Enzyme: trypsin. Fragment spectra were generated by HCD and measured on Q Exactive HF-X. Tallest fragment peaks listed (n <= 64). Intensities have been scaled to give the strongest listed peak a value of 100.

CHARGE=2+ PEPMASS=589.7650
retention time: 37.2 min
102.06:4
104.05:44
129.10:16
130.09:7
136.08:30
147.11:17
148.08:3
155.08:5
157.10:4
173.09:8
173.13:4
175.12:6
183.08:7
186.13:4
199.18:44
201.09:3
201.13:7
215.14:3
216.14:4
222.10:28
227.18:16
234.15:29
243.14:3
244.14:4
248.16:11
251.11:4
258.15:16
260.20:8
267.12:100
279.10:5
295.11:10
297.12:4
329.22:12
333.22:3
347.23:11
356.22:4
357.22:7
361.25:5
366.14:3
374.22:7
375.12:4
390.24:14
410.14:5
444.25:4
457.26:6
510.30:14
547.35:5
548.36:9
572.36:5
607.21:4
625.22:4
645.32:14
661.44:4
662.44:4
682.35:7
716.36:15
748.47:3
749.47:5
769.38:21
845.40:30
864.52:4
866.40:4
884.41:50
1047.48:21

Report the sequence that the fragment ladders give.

With m/z 589.7650 and charge 2+, the precursor has a neutral mass of 1177.515 Da.

y series read C-terminus first; origin at water plus a proton (19.018):
y1 147.11: +128.09 = K
y2 260.20: +113.09 = L/I
y3 347.23: +87.03 = S
y4 510.30: +163.07 = Y
y6 682.35: +172.05 = a gap (could be D + G, in either order)
y7 769.38: +87.03 = S
y8 884.41: +115.03 = D
y9 1047.48: +163.07 = Y
Difference between MH+ and the last y ion: 131.04 = M

b series from the N-terminal end, starting value H+ (1.007):
b2 295.11: +294.10 = a gap (could be F + M(+15.99), or M + Y, in either order)
b3 410.14: +115.03 = D

Reading, N- to C-terminus: MYDS{172.05}YSLK (unresolved stretches are given as masses). Leu and Ile weigh the same, so both are written L.

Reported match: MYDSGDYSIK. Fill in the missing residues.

Gap 172.05 -> GD (172.048)
Calculated mass 1177.496 Da; observed 1177.515 Da.

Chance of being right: 0.99
Fragment assignments: imm. M (104.05) | y_1-H2O (129.10) | y_1-NH3 (130.09) | imm. Y (136.08) | y_1 (147.11) | internal-SI-CO (173.13) | internal-SI (201.13) | internal-YS (251.11) | y_2 (260.20) | a_2 (267.12) | internal-YD (279.10) | b_2 (295.11) | y_3-H2O (329.22) | y_3 (347.23) | internal-DSGD (375.12) | b_3 (410.14) | y_4 (510.30) | y_6 (682.35) | y_7 (769.38) | y_8-H2O (866.40) | y_8 (884.41) | y_9 (1047.48)